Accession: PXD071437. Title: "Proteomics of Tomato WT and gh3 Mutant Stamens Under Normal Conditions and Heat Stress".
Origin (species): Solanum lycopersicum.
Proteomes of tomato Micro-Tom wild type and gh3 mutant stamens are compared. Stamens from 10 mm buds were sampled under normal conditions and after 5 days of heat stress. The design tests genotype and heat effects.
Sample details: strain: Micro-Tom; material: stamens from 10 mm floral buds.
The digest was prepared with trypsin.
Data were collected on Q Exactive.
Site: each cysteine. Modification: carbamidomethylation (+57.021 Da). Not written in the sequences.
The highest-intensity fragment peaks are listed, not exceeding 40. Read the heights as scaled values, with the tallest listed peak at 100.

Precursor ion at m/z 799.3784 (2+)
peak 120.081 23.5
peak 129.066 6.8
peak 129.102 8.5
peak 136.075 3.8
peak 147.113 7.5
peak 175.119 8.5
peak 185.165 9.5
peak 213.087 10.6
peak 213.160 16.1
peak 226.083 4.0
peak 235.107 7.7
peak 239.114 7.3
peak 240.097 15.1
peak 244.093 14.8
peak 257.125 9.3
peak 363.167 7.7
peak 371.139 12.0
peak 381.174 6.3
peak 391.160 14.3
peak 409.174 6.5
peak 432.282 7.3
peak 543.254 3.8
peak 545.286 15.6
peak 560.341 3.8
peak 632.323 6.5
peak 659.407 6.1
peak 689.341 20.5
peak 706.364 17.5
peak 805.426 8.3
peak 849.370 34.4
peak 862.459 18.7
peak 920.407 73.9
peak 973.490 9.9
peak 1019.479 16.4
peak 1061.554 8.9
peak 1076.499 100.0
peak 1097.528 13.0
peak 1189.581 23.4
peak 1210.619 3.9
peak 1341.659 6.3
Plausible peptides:
1) SSSFLGVACGSPLCR, probability 0.99
Mods: only the fixed ones
Molecular formula: C66H108N20O22S2
Monoisotopic mass: 1596.7388 Da
Bond coverage: 9 of 14
Protein match: Peptidase A1 domain-containing protein (A0A3Q7ELT8)
Residues the ladder does not order: S1-F4, P12-C14
Interpreted peaks: 175.119 (y1), 545.286 (y4), 632.323 (y5), 689.341 (y6), 849.370 (y7), 920.407 (y8), 1019.479 (y9), 1076.499 (y10), 1189.581 (y11), 409.174 (b4), 244.093 (b3-H2O), 391.160 (b4-H2O), 381.174 (a4), 235.107 (internal-SF), 120.081 (imm(F))